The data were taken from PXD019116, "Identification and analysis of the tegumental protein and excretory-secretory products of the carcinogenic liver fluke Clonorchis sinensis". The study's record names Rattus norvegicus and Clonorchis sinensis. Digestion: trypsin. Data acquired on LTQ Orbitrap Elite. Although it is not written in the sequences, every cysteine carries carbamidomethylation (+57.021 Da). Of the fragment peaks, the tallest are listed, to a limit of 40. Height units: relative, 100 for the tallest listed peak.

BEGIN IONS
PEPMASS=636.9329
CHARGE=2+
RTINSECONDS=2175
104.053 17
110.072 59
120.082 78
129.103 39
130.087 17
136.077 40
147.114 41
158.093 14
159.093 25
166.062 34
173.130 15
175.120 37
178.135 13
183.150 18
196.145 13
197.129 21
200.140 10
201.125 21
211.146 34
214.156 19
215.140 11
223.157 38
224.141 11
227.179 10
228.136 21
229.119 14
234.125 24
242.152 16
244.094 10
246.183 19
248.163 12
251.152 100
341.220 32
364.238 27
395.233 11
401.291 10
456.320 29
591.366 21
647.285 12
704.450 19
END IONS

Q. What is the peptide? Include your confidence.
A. LHILNILPLVK - 99%

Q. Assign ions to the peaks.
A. 110.072 H immonium; 129.103 y1-H2O; 130.087 y1-NH3; 147.114 y1; 223.157 a2; 246.183 y2; 251.152 b2; 341.220 internal ILN; 364.238 b3; 456.320 y4; 591.366 b5; 704.450 b6

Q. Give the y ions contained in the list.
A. y1, y2 and y4.